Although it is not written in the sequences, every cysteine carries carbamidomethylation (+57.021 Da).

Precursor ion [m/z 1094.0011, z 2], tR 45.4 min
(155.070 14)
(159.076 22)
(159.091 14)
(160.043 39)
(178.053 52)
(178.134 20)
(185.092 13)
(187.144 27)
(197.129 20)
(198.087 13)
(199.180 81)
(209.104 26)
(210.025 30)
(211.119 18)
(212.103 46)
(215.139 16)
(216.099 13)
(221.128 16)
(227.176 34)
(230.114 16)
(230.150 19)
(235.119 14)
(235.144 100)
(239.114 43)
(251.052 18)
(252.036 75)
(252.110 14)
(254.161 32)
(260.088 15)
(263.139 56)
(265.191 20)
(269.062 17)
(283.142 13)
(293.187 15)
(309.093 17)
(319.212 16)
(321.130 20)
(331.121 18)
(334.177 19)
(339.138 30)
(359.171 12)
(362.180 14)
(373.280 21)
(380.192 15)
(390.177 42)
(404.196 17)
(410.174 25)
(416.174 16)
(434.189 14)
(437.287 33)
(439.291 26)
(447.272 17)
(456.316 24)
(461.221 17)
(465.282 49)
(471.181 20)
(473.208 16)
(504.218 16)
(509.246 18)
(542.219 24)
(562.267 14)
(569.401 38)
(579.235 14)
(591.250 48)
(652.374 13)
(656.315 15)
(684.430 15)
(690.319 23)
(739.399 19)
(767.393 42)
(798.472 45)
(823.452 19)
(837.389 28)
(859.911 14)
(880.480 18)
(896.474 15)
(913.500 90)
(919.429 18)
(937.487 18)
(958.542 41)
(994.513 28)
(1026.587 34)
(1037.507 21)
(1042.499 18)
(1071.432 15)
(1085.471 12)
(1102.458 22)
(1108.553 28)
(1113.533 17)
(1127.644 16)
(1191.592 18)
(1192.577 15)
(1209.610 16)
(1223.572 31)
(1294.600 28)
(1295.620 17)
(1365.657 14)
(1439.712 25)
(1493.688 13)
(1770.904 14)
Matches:
  YVASGDTGAAAGESLFVSNHAY [confident, 99%]
Mods: none | Calculated mass: 2185.9916 Da | Mass error: -1.8 ppm | Backbone bonds with an ion: 12 of 21 | Order taken from the database: Y1-V2, S4-T7, G8-A9, G12-E13, S14-L15, H20-Y22
Fragment ions:
235.14  a(2)
263.14  b(2)
591.25  y(5)
390.18  y(3)
1223.57  y(11)
837.39  y(7)
1294.60  y(12)
690.32  y(6)
1037.51  y(9)
334.18  b(3)
504.22  y(4)
1365.66  y(13)
1493.69  y(15)
1085.47  parent-NH3++

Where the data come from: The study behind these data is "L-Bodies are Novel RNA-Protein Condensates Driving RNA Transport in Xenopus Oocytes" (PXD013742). The sample is from Xenopus laevis. Conditions of this sample: material: oocyte lysate, cross-linked, size-exclusion void-volume fractions; time: stage II oocyte. Proteins were cut into peptides with trypsin. Mass spectrometer: Q Exactive.